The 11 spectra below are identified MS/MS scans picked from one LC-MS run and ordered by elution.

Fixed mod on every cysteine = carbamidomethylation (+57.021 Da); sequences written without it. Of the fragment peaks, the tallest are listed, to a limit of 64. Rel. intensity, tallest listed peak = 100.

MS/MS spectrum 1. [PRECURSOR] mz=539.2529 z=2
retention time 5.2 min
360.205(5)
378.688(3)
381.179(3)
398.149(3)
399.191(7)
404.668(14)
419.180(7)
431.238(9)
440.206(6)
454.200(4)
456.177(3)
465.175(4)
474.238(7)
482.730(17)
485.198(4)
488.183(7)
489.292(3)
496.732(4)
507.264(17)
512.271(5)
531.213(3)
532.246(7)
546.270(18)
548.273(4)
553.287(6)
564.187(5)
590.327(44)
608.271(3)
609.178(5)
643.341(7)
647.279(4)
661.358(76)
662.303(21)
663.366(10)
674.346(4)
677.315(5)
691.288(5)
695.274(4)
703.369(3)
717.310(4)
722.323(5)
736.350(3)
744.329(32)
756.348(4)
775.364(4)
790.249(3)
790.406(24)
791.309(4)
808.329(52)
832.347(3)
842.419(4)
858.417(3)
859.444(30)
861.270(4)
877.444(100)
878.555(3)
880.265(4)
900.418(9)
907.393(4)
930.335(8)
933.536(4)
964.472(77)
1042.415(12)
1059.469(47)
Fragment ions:
mz,ion
360.205,y3 +ANR
431.238,y4 +A
546.270,y5 +D
808.329,y7 +M[+15.9949]D
404.668,y7²⁺
907.393,y8 +V
454.200,y8²⁺
532.246,b5
647.279,b6 +D
744.329,y7-CH4SO
791.309,y7-NH3
900.418,y9-CH4SO
Peptide: LGVM[+15.9949]DDAANR
Confidence: fairly high
Precursor error: -0.8 ppm
Bond coverage: 5 of 9

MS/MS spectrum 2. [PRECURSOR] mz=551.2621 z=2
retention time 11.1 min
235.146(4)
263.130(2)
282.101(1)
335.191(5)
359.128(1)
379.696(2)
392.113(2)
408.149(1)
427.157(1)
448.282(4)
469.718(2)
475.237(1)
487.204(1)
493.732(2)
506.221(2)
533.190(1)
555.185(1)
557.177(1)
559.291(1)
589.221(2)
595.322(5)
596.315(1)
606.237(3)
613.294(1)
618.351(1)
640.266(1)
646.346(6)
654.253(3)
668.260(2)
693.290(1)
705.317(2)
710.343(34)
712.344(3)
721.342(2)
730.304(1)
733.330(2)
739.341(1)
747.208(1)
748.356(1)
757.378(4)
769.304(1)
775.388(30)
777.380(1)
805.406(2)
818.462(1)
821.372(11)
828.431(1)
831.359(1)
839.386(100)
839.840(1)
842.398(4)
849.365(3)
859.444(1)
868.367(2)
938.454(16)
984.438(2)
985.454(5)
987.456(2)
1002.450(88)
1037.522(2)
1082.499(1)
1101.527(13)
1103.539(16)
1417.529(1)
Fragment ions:
mz,ion
335.191,y3 +TSK
448.282,y4 +L
595.322,y5 +M[+15.9949]
710.343,y6 +D
839.386,y7 +E
1002.450,y8 +Y
654.253,b5
868.367,b7 +LT
646.346,y6-CH4SO
775.388,y7-CH4SO
821.372,y7-H2O
938.454,y8-CH4SO
984.438,y8-H2O
235.146,a2
1101.527,p
392.113,internal EDM[+15.9949]
Peptide: VYEDM[+15.9949]LTSK
Confidence: high
Precursor error: +3.3 ppm
Bond coverage: 7 of 8

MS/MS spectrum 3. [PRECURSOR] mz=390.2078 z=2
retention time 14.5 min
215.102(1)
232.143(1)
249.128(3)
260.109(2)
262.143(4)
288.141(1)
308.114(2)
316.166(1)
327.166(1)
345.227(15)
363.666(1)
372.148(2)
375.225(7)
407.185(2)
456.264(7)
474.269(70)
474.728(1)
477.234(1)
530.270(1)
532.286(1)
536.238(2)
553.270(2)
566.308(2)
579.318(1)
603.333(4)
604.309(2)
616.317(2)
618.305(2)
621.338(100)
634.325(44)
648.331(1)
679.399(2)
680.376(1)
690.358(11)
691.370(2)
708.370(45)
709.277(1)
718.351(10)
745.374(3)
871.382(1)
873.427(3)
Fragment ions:
mz,ion
232.143,y2 +GR
345.227,y3 +I
474.269,y4 +E
621.338,y5 +F
708.370,y6 +S
603.333,y5-H2O
604.309,y5-NH3
690.358,y6-H2O
477.234,internal SFEI
Peptide: ASFEIGR
Confidence: high
Precursor error: +4.7 ppm
Bond coverage: 5 of 6

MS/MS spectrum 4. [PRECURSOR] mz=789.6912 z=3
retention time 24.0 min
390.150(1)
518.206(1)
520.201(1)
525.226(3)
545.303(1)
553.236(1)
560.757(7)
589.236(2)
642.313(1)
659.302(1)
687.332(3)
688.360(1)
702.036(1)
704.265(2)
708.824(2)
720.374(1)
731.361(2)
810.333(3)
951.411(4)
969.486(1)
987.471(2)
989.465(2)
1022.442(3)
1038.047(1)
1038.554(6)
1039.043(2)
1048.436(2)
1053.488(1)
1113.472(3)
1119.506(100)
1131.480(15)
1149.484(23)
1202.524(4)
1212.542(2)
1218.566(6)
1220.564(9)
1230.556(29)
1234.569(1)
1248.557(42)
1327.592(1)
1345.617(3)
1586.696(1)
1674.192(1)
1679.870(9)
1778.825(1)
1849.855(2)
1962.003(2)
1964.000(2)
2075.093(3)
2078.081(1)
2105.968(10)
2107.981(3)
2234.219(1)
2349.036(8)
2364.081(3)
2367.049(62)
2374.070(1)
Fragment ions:
mz,ion
951.411,y7
1022.442,y8 +A
1119.506,y9 +P
1218.566,y10 +V
1778.825,y15
1849.855,y16 +A
989.465,y17²⁺ +Q
2105.968,y19 +GA
1053.488,y19²⁺
390.150,b4
518.206,b5 +Q
589.236,b6 +A
704.265,b7 +D
1048.436,b10 +KTD
1149.484,b11 +T
1248.557,b12 +V
1345.617,b13 +P
708.824,b14²⁺ +A
1131.480,b11-H2O
1230.556,b12-H2O
1327.592,b13-H2O
1220.564,a12
2367.049,p
Peptide: TCGAQADKTDTVPAYDFTDYK
Confidence: high
Precursor error: +6.1 ppm
Bond coverage: 10 of 20

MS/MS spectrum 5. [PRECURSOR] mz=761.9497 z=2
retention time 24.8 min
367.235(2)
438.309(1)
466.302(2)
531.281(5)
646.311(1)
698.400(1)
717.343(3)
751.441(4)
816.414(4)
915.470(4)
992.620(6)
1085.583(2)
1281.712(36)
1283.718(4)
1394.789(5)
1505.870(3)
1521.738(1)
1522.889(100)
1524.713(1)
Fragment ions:
mz,ion
531.281,y5
646.311,y6 +D
717.343,y7 +A
816.414,y8 +V
915.470,y9 +V
1085.583,y11 +GL
1281.712,y13 +PV
1394.789,y14 +I
438.309,b4
992.620,b10
1522.889,p
367.235,internal IPVG
466.302,internal PVGLV
Peptide: KIPVGLVVADPDTAK
Confidence: high
Precursor error: +5.4 ppm
Bond coverage: 8 of 14

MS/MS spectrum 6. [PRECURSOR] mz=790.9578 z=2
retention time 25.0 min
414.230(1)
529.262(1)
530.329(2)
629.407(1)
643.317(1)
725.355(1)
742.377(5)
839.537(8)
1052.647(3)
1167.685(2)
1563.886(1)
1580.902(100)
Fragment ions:
mz,ion
530.329,y5
629.407,y6 +V
839.537,y8 +PI
1052.647,y10 +NV
1167.685,y11 +D
414.230,b4
529.262,b5 +D
643.317,b6 +N
742.377,b7 +V
725.355,b7-NH3
1580.902,p
Peptide: AKDVDNVPIVLVGNK
Confidence: fairly high
Precursor error: +4.9 ppm
Bond coverage: 6 of 14
Taxon: Phytophthora nicotianae

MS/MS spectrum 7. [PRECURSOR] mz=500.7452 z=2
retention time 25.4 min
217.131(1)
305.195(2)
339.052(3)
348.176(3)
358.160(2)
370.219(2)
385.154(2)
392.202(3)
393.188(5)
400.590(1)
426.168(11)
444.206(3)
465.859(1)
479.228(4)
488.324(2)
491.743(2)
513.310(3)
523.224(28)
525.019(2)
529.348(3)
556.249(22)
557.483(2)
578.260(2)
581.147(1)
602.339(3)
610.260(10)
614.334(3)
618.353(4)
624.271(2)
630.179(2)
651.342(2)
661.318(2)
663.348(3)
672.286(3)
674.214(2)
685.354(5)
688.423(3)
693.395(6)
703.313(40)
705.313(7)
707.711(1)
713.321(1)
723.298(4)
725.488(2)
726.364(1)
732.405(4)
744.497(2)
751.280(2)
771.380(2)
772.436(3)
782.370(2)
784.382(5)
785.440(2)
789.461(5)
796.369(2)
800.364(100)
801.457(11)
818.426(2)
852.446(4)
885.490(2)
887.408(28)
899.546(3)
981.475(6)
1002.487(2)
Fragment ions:
mz,ion
393.188,y3 +DMK
556.249,y4 +Y
703.313,y5 +F
800.364,y6 +P
887.408,y7 +S
444.206,y7²⁺
782.370,y6-H2O
705.313,b6-H2O
491.743,p-H2O²⁺
426.168,internal FYD
523.224,internal PFYD
Peptide: LSPFYDMK
Confidence: high
Precursor error: +2.3 ppm
Bond coverage: 5 of 7

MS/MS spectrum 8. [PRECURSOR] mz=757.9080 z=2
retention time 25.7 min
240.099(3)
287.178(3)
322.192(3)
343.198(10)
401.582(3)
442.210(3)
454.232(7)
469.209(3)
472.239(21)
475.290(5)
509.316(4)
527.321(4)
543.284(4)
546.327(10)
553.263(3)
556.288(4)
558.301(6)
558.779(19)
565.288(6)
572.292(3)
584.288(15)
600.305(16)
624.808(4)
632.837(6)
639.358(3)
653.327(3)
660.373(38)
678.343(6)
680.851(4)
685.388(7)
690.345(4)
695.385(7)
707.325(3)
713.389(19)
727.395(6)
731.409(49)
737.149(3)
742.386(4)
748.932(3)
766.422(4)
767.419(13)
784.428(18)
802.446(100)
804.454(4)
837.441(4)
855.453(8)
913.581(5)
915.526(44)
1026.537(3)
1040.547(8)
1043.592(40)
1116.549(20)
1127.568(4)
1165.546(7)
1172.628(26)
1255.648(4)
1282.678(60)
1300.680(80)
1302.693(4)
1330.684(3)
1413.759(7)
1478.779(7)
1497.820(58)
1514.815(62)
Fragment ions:
mz,ion
475.290,y4
546.327,y5 +A
660.373,y6 +N
731.409,y7 +A
802.446,y8 +A
915.526,y9 +L
1043.592,y10 +Q
1172.628,y11 +E
1300.680,y12 +Q
1413.759,y13 +L
343.198,b3 +TLQ
472.239,b4 +E
600.305,b5 +Q
713.389,b6 +L
784.428,b7 +A
855.453,b8 +A
1040.547,b10 +NA
1127.568,b11 +S
1255.648,b12 +Q
1282.678,y12-H2O
454.232,b4-H2O
695.385,b6-H2O
766.422,b7-H2O
837.441,b8-H2O
685.388,a6
Peptide: TLQEQLAANASQLK
Confidence: fairly high
Precursor error: -5.7 ppm
Bond coverage: 12 of 13

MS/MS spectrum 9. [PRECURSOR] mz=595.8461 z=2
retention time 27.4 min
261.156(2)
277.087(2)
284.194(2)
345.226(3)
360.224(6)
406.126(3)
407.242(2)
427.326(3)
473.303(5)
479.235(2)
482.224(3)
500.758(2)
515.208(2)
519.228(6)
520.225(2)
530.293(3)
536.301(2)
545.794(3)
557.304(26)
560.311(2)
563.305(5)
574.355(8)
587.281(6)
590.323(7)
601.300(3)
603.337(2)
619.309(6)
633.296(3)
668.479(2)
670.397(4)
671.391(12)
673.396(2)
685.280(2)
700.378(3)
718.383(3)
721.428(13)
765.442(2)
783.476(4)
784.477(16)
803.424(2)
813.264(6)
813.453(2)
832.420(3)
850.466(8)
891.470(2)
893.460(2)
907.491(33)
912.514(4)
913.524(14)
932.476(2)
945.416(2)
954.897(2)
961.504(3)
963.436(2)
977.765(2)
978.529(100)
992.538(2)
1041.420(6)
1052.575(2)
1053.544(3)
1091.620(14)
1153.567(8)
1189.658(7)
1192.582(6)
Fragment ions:
mz,ion
261.156,y2 +NK
360.224,y3 +V
473.303,y4 +I
574.355,y5 +T
721.428,y6 +F
850.466,y7 +E
907.491,y8 +G
978.529,y9 +A
1091.620,y10 +L
284.194,b3 +VLA
718.383,b7
961.504,y9-NH3
700.378,b7-H2O
813.453,b8-H2O
912.514,b9-H2O
Peptide: VLAGEFTIVNK
Confidence: high
Precursor error: +5.9 ppm
Bond coverage: 9 of 10
Looks chimeric with: M[+15.9949]EELLPDGLR [z=2] - b2 277.087, y3 345.226, b3 406.126, y5 557.304, y7 783.476

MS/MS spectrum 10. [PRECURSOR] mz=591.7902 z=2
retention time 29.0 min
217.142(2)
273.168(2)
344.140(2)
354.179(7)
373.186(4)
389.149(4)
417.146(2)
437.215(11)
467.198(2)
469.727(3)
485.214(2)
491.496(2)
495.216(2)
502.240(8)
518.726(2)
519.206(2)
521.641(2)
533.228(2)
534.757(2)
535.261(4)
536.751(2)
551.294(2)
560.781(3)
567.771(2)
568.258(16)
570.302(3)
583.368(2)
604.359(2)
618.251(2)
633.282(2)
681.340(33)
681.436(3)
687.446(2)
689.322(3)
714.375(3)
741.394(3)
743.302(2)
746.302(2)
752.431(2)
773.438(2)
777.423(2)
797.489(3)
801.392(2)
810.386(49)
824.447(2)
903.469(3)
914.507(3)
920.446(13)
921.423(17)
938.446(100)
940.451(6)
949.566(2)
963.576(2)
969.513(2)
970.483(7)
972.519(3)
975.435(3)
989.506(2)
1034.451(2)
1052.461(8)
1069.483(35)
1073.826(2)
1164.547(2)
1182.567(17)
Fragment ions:
mz,ion
437.215,y3 +FDR
568.258,y4 +M
681.340,y5 +L
810.386,y6 +E
938.446,y7 +Q
469.727,y7²⁺
1069.483,y8 +M
373.186,b3 +IMQ
502.240,b4 +E
920.446,y7-H2O
921.423,y7-NH3
1052.461,y8-NH3
485.214,b4-NH3
217.142,a2
1182.567,p
389.149,internal MQE
Peptide: IMQELMFDR
Confidence: high
Precursor error: +7.2 ppm
Bond coverage: 6 of 8

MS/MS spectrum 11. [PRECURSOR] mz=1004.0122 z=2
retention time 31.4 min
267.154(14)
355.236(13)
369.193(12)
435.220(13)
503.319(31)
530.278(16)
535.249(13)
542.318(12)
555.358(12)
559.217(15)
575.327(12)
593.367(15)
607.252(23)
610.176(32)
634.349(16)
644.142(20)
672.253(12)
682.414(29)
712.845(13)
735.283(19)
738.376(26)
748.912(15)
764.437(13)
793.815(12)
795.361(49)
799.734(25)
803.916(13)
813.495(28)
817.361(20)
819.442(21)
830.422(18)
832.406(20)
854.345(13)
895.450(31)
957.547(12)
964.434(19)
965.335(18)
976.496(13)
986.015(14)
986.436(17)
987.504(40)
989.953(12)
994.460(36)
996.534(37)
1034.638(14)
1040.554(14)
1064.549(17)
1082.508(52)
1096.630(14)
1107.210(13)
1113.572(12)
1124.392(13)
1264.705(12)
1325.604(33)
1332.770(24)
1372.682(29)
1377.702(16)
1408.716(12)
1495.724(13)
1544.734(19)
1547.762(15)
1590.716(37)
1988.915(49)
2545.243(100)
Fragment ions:
mz,ion
435.220,y4
795.361,y7 +CSL
1082.508,y10 +STV
1325.604,y12 +QD
712.845,y13²⁺ +V
1495.724,y14 +A
682.414,b7
1113.572,b11
1372.682,b13 +VC
Peptide: ALLVDAVQDSTVCSLNSSK
Confidence: fairly high
Precursor error: +5.4 ppm
Bond coverage: 8 of 18

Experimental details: In terms of species, the sample is from Phytophthora nicotianae. The sample: material: zoospore flagella membrane fraction; time: zoospore stage; medium: V8 liquid medium, then 2% water agar for 7 days, zoospores released in water; extract: membrane-enriched (Mem-PER), SDS-PAGE gel band in-gel tryptic digest. The proteins were cleaved with trypsin. Run on timsTOF Pro.